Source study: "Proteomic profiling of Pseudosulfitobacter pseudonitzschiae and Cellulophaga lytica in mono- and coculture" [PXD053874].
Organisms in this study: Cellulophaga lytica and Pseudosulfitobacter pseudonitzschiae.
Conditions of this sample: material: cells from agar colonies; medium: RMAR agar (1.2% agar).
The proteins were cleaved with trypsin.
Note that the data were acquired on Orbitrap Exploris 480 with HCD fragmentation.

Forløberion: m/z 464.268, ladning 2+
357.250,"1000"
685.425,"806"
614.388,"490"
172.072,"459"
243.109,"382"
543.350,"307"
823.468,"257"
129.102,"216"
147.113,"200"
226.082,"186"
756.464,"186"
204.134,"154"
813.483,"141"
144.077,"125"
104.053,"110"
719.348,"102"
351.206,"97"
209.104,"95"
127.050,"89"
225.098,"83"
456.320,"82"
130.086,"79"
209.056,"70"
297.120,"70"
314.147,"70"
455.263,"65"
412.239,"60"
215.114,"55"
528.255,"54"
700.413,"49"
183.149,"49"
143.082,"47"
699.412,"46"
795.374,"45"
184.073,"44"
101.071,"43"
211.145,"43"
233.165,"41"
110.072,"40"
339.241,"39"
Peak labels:
147.113,y1 +K
357.250,y3 +PL
456.320,y4 +V
543.350,y5 +S
614.388,y6 +A
685.425,y7 +A
756.464,y8 +A
813.483,y9 +G
172.072,b2 +NG
243.109,b3 +A
314.147,b4 +A
129.102,y1-H2O
130.086,y1-NH3
339.241,y3-H2O
225.098,b3-H2O
226.082,b3-NH3
297.120,b4-NH3
144.077,a2
215.114,a3
455.263,prec-H2O 2+
143.082,int(AA)
183.149,int(PL-CO)
211.145,int(PL)
Matches:
1) NGAAASVPLK [0.99]
Formula: C40H70N12O13
Theoretical neutral mass: 926.5185 Da
Matched intensity: 79%
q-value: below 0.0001
Observed mass: 926.521 Da